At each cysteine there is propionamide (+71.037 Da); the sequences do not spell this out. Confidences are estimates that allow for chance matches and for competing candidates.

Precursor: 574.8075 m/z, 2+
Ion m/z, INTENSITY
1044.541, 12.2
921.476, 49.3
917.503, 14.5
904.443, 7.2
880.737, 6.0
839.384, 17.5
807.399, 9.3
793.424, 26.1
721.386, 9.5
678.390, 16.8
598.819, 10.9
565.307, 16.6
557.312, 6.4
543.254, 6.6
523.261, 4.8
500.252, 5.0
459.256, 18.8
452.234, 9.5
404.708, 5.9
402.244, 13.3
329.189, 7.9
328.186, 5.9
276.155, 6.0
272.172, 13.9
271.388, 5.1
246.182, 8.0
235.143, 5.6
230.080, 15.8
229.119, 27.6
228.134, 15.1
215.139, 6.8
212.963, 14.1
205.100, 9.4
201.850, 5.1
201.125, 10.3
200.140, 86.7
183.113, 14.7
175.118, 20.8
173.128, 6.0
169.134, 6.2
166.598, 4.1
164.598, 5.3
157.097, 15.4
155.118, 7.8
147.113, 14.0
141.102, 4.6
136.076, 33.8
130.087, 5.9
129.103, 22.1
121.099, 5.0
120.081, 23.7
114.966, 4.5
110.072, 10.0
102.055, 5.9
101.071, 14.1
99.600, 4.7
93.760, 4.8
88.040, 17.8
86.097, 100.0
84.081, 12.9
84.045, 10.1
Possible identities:
#1 NIQDIYNIR, probability 0.99
PTMs: none; Calculated monoisotopic mass: 1147.5986 Da; Precursor error: +1.6 ppm; Backbone bonds with an ion: 6 of 8; Source protein: Focadhesin (FOCAD, A0A3Q1MN26); Precursor neutral mass: 1147.600 Da
Assignments: 84.045: imm Q-NH3, 86.097: imm L/I, 88.040: imm D, 101.071: imm Q, 136.076: imm Y, 175.118: y1, 200.140: a2, 201.125: internal DI-CO, 228.134: b2, 229.119: internal DI, 402.244: y3, 452.234: y7-H2O++, 565.307: y4, 678.390: y5, 793.424: y6, 904.443: y7-NH3, 921.476: y7

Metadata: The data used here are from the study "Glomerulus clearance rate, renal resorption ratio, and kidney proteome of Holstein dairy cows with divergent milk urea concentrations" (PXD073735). The analysed material came from Bos taurus. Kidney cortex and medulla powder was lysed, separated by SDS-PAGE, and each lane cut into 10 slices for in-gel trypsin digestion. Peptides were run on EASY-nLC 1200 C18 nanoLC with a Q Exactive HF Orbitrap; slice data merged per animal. Recorded for this sample: strain: German Holstein; material: kidney cortex and medulla; medium: total mixed ration, 15% crude protein. Digest: trypsin. MS/MS acquired on Q Exactive HF.